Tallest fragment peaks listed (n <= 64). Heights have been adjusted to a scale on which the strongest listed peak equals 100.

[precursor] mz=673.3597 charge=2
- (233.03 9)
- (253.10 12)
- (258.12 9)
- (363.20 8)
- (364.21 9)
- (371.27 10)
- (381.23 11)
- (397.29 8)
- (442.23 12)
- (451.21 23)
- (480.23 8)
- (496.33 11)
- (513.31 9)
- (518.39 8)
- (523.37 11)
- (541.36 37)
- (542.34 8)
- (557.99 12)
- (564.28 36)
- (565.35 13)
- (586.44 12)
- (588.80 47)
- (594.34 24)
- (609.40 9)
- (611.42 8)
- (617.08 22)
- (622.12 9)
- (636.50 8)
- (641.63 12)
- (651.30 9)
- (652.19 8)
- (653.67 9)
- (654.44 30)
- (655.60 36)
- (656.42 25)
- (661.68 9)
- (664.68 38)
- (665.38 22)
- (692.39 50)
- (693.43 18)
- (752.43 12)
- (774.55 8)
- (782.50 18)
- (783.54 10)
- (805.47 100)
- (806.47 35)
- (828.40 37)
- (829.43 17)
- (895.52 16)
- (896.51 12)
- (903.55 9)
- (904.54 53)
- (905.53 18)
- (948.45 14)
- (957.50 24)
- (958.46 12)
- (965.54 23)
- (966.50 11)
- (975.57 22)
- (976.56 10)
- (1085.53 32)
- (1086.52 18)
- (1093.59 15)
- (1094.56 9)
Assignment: LGEAAVLQIM(ox)ER, 99%
Mods: oxidation on M10
Chemical formula: C57H100N16O19S
Intensity explained: 54%
Residues the ladder does not order: E3-A4, M10-R12
Explained peaks:
y6	805.47
y7	904.54
y5	692.39
y10^2	588.80
precursor-18^2	664.68
b6	541.36
y4	564.28
y6 13C	806.47
b7	654.44
y3	451.21
y8	975.57
y11^2	617.08
y5 13C	693.43
y7 13C	905.53
b8	782.50
b9	895.52
y4 13C	565.35
b5	442.23
b6-18	523.37
y8 13C	976.56
b8 13C	783.54
b4	371.27
a6	513.31
b7-18	636.50
b6 13C	542.34

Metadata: Proteins were digested with trypsin. Spectra from LTQ Orbitrap Velos, fragmentation method CID. Fragments were measured at unit resolution, so match them within 0.5 m/z.